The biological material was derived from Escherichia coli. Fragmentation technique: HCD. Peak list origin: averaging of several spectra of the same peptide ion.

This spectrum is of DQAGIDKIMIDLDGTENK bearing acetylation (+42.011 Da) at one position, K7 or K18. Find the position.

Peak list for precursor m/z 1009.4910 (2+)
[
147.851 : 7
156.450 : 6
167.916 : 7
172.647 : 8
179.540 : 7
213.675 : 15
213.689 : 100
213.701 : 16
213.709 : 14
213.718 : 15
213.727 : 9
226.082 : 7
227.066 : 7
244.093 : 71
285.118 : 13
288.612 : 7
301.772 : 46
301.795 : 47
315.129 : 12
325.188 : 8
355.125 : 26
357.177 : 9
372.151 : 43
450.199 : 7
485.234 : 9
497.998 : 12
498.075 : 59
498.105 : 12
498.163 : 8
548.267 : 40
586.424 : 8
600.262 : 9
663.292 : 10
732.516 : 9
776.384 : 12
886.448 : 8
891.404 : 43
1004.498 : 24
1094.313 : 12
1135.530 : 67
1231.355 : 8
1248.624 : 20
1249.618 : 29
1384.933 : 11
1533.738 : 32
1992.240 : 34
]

Result: site K7, DQAGIDK[Acetyl]IMIDLDGTENK. ion(s): y(5) at 548.267, y(8) at 891.404 and y(10) at 1135.530 | fits: K7 | does not fit: K18.

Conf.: secure
Matched peaks:
226.082  b(2)-H2O
227.066  b(2)-NH3
244.093  b(2)
315.129  b(3)
355.125  b(4)-NH3
357.177  AGID internal
372.151  b(4)
485.234  b(5)
548.267  y(5)
600.262  b(6)
663.292  y(6)
776.384  y(7)
891.404  y(8)
1004.498  y(9)
1135.530  y(10)
1248.624  y(11)
1249.618  y(11) isotope
1533.738  y(13)